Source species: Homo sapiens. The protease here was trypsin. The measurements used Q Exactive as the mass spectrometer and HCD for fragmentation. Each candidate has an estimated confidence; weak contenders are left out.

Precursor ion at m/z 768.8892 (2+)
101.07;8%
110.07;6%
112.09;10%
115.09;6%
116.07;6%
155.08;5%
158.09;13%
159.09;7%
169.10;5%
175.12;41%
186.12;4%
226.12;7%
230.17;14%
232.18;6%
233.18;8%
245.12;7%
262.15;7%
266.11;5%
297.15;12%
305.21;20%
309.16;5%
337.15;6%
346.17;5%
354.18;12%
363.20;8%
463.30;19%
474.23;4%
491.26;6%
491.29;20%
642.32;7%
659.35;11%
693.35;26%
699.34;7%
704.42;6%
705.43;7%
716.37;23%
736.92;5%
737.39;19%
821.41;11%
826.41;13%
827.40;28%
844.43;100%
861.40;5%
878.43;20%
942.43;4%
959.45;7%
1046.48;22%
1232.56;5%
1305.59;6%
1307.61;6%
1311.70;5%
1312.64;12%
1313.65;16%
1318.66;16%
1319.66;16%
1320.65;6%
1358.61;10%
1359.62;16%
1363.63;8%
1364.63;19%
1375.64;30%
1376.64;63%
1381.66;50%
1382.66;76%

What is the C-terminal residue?
Arginine, R.

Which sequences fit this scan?
[TMTpro]-WSDQGPAQTSR (prob. 99%)

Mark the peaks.
- immonium Q, 101.07
- immonium R-NH3, 112.09
- internal GP, 155.08
- y1-NH3, 158.09
- immonium W, 159.09
- internal PA, 169.10
- y1, 175.12
- internal GPA, 226.12
- y2-NH3, 245.12
- y2, 262.15
- internal PAQ, 297.15
- intact tag, 305.21
- y3-NH3, 346.17
- internal QGPA, 354.18
- y3, 363.20
- a1, 463.30
- y4-NH3, 474.23
- y4, 491.26
- b1, 491.29
- y6-NH3, 642.32
- y6, 659.35
- b3, 693.35
- y7-NH3, 699.34
- y7, 716.37
- b4, 821.41
- y8-H2O, 826.41
- y8-NH3, 827.40
- y8, 844.43
- b5-NH3, 861.40
- b5, 878.43
- y9-NH3, 942.43
- y9, 959.45
- y10, 1046.48

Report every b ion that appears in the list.
b1, b3, b4 and b5.